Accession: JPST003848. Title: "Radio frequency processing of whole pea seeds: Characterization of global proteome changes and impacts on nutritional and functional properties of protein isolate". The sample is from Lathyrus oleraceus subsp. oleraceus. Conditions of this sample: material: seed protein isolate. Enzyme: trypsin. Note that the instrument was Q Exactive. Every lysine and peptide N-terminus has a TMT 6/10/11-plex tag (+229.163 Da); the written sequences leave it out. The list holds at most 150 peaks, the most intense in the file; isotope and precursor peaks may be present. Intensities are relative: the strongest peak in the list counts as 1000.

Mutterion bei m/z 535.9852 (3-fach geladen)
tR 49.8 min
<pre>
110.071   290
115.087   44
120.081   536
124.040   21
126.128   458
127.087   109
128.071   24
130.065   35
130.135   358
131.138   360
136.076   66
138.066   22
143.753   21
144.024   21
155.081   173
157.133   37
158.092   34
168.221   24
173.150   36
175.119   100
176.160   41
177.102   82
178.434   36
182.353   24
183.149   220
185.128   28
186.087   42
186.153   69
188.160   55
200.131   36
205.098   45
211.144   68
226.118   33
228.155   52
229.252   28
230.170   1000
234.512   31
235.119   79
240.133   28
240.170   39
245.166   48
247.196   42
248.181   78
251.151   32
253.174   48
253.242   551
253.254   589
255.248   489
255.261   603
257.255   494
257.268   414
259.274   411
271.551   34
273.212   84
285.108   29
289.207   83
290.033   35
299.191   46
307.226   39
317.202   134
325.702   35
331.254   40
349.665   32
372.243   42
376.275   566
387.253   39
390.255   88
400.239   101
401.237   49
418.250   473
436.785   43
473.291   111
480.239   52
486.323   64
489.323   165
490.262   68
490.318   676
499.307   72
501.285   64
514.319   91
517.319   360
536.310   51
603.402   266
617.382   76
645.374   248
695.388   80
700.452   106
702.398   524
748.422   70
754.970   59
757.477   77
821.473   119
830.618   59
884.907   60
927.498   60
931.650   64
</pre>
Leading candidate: STVQGFGPINK, high, 99%
Mods: only the fixed ones
Molecular formula: C67[13C]8H122N16[15N]2O20
Explained intensity: 48%
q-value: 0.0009
From protein: Oil body-associated protein 1A (KIW84_052913, A0A9D4WRN6)
Position in protein: 27-37
Protein's organism: Pisum sativum
Ion assignments: 120.081 imm F | 126.128 reporter ion | 130.135 reporter ion | 131.138 reporter ion | 230.170 whole tag | 289.207 a1 | 317.202 b1 | 376.275 y1 | 390.255 a2 | 400.239 b2-H2O | 418.250 b2 | 473.291 y2-NH3 | 489.323 a3 | 490.318 y2 | 499.307 b3-H2O | 517.319 b3 | 603.402 y3 | 617.382 a4 | 645.374 b4 | 700.452 y4 | 702.398 b5 | 757.477 y5